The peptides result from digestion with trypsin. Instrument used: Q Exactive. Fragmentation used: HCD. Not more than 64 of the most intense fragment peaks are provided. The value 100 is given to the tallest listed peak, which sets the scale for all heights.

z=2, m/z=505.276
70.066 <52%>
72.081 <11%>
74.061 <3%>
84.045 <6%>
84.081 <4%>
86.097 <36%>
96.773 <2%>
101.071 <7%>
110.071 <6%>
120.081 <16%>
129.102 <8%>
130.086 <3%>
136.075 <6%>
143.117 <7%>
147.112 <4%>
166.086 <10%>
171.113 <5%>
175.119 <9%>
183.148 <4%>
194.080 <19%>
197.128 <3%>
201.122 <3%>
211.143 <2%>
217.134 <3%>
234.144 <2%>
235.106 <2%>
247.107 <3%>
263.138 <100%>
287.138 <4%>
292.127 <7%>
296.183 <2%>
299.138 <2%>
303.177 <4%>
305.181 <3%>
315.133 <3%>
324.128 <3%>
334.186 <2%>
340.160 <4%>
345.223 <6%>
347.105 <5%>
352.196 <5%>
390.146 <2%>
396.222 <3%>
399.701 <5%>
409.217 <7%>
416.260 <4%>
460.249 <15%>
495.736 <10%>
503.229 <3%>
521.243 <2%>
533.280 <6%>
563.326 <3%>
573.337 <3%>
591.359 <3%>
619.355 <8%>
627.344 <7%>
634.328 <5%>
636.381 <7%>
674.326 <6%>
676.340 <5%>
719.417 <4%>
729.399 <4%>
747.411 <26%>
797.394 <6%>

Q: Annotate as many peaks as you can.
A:
m/z 166.086: y1+
m/z 263.138: y2+
m/z 352.196: b3+
m/z 409.217: b4+
m/z 619.355: b6+
m/z 747.411: b7+
m/z 197.128: b2-H2O+
m/z 334.186: b3-H2O+
m/z 729.399: b7-H2O+
m/z 591.359: a6+
m/z 719.417: a7+
m/z 183.148: internal PL-CO
m/z 211.143: internal PL
m/z 396.222: internal GPLQ
m/z 70.066: Imm-P
m/z 74.061: Imm-T
m/z 84.045: Imm-Q-NH3
m/z 86.097: Imm-L/I
m/z 101.071: Imm-Q
m/z 110.071: Imm-H
m/z 120.081: Imm-F

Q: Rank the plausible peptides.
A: ITHGPLQPF
Probability correct: 98%

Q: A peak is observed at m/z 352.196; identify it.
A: mz=352.196; ion=b3+; description=the first 3 residues (ITH), charge 1+

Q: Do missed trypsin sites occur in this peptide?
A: None.